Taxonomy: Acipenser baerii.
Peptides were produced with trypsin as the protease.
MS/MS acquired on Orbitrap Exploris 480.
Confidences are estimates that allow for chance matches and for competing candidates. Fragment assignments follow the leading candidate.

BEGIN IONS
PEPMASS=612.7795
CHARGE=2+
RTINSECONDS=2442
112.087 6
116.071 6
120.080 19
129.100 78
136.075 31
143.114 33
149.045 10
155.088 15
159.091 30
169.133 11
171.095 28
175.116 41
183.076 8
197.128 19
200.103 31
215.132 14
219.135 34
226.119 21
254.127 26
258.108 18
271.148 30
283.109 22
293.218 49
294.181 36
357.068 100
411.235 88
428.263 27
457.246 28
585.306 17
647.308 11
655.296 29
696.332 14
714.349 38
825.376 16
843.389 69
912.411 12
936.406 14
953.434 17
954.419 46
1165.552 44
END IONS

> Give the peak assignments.
294.181 = y2, 457.246 = y3, 585.306 = y4, 714.349 = y5, 843.389 = y6, 183.076 = b2, 696.332 = y5-H2O, 825.376 = y6-H2O, 953.434 = y7-H2O, 954.419 = y7-NH3, 226.119 = a3, 120.080 = immonium F, 136.075 = immonium Y

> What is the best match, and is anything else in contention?
1) (pyro)-QAAQEEQYFK 0.99

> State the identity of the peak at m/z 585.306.
m/z 585.306 is identified as y4, representing the last 4 residues (QYFK), charge 1+.

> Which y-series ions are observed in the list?
y2, y3, y4, y5 and y6.

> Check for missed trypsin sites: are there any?
No, none.